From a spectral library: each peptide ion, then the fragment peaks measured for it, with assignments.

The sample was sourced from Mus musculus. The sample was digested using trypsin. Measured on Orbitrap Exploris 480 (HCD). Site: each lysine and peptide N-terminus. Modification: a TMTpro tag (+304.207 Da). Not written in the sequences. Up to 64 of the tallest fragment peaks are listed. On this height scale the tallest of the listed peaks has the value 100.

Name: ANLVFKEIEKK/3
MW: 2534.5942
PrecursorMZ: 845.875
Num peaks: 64
110.072 28
120.081 10 imm F
136.076 9
173.150 12
175.119 21
230.171 100
232.177 9
233.181 15
305.215 70 cleaved tag
348.257 18 a1+
376.252 31 b1+
376.288 7
388.288 38
399.151 8
418.298 22
436.256 11
451.320 67 y1+
490.295 34 b2+
505.240 8
508.342 11
548.375 7
552.369 8
555.330 8
565.365 9
575.386 12 a3+
583.325 8
603.380 44 b3+
641.414 14 b6++
654.363 9
662.419 16
674.454 9 a4+
702.449 42 b4+
705.937 11 b7++
714.322 7
720.422 8
729.504 8
741.395 7
826.999 8 b9++
849.520 15 b5+
860.469 11
878.444 9
883.624 22 y2+
888.463 9
917.587 9 y7++
1012.668 17 y3+
1116.198 7
1125.749 11 y4+
1153.727 13
1181.734 10
1187.244 10
1189.242 19
1189.744 47
1190.748 79
1254.794 17 y5+
1281.815 10 b6+
1410.860 9 b7+
1523.940 7 b8+
1652.988 8 b9+
1680.039 9
2151.314 7
2209.336 9
2221.341 11
2225.368 34
2227.368 34
P(correct): 99%

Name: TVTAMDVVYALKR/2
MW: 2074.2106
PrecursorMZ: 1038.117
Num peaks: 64
175.119 26 y1+
179.170 3
230.171 6
232.178 5
233.181 12
233.187 4
305.214 10 cleaved tag
362.237 4
378.269 4 a1+
388.254 3
388.288 3
406.263 32 b1+
451.321 3
477.337 5 a2+
487.322 5 b2-H2O+
505.333 20 b2+
562.354 3
576.878 7 y7++
588.371 3 b3-H2O+
590.397 5 y2-NH3+
606.382 19 b3+
607.425 6 y2+
649.424 3 a4+
659.409 4 b4-H2O+
677.419 16 b4+
703.483 5 y3-NH3+
720.510 5 y3+
760.441 3
774.520 5 y4-NH3+
791.547 11 y4+
808.460 7 b5+
923.488 30 b6+
937.585 5 y5-NH3+
951.061 3 b12++
954.611 14 y5+
991.609 4
1008.102 4
1016.105 5
1022.557 14 b7+
1029.112 12 prec-H2O++
1029.605 16 prec-NH3++
1053.679 13 y6+
1121.625 12 b8+
1135.722 6 y7-NH3+
1151.745 4
1152.748 63 y7+
1250.751 4 y8-NH3+
1267.775 19 y8+
1284.690 6 b9+
1355.727 5 b10+
1398.815 16 y9+
1469.853 20 y10+
1570.901 30 y11+
1669.970 19 y12+
1739.976 3
1771.019 9
1842.065 3
1843.051 10
1870.066 5
1896.073 10
1897.067 17
1913.095 39
1914.090 100
1942.088 4
P(correct): 99%